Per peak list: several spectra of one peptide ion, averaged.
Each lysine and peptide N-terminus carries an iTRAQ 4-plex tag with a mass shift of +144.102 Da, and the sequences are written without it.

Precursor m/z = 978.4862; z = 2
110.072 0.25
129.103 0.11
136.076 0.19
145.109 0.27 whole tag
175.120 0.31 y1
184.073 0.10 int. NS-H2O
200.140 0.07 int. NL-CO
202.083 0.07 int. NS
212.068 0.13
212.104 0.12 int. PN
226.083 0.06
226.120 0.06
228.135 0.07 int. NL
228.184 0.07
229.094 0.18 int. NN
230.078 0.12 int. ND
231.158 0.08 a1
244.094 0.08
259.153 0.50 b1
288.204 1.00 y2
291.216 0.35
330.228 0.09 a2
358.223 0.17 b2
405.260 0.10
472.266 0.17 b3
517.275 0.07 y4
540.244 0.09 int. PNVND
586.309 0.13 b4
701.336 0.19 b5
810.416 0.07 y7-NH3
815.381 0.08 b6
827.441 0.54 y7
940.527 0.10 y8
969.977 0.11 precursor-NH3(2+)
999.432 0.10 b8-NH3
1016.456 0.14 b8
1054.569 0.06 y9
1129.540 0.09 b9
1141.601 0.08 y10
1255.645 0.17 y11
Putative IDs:
#1 NVNNDNSNLPNVNDIR: 99%
Modifications: only the fixed ones; Molecular formula: C76[13C]3H130N27[15N]O30

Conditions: The sample derives from Plasmodium falciparum. Fragment ions were generated by HCD.